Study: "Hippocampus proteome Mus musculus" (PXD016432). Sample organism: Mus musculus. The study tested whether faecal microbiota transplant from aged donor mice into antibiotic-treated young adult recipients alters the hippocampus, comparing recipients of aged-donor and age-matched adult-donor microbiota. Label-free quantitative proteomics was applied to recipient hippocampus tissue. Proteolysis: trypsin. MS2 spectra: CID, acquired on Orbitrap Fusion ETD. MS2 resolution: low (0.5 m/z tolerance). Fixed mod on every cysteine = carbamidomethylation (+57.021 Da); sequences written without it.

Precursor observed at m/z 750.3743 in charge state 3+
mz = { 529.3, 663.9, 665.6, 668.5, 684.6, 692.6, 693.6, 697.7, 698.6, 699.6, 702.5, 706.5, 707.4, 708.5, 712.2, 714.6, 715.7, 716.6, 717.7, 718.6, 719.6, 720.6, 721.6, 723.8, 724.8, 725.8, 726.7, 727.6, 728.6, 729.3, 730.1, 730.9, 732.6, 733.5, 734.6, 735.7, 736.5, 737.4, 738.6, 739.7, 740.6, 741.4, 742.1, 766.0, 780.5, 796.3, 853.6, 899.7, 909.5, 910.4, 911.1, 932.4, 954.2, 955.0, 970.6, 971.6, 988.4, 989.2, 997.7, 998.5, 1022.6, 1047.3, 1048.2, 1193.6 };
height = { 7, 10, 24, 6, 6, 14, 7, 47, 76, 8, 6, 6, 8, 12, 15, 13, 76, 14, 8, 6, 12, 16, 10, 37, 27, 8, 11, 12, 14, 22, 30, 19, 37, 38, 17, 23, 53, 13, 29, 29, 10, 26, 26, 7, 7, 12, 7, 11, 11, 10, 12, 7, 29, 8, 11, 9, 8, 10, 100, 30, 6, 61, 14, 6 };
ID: (+43.01)-IVSSNDVGHDEYSTQSLVKK (0.75); alternatively other (0.25)
Measured neutral mass: 2248.101 Da
Fragment assignments:
665.6  y18 3+
698.6  y19 3+
702.5  y6
723.8  b13 2+
741.4  b7-NH3
796.3  y14 2+
853.6  y15 2+
954.2  y17 2+
988.4  b18 2+ or y18-H2O 2+
997.7  y18 2+
1047.3  y19 2+